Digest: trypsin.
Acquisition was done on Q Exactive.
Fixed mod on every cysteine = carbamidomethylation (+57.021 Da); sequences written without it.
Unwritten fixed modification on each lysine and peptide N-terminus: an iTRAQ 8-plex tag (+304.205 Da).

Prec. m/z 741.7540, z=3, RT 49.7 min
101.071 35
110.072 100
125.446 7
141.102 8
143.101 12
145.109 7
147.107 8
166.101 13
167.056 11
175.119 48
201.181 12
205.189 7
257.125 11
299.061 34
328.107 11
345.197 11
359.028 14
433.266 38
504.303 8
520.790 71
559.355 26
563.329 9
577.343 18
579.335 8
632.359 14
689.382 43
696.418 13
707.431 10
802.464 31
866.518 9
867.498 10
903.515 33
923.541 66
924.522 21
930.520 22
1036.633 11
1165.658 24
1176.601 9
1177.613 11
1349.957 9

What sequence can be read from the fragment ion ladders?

The precursor m/z of 741.7540 at charge 3+ translates to a neutral mass of 2222.240 Da.

y series, read from the C-terminus, starting from water plus a proton (19.018):
y1 175.119: +156.101 = R
y? 559.355: +384.236 = residues not identified by this step
y? 696.418: +137.063 = H
y? 866.518: +170.100 = possibly A + V, or G + L/I
y? 923.541: +57.023 = G
y? 1036.633: +113.092 = L/I
y? 1165.658: +129.025 = E
Remaining mass between the last y ion and MH+: 1057.59 = residues not identified by this step

The b ions, taken from the N-terminus, build up from a proton (1.007):
b1 433.266: +432.259 = Q with the terminal +304.21
b2 504.303: +71.037 = A
b3 632.359: +128.056 = Q
b4 689.382: +57.023 = G
b5 802.464: +113.082 = L/I
b6 930.520: +128.056 = Q

Joining the ladders at b 930.520 and y 1165.658: 128.08 = Q

Combined: QAQGLQQELG{170.100}H{384.236}R. These steps give only the mass of each gap. Any L could be I.

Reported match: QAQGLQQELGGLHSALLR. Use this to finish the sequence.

- GL: calculated 170.106, observed 170.100
- SALL: calculated 384.237, observed 384.236
The peptide's calculated mass is 2222.244 Da.

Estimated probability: 99%
Peak identities:
110.072 Imm-H
923.541 y9
175.119 y1
689.382 b4
433.266 b1
101.071 Imm-Q
802.464 b5
559.355 y5
1165.658 y11
930.520 b6
632.359 b3
696.418 y6
1036.633 y10
866.518 y8
504.303 b2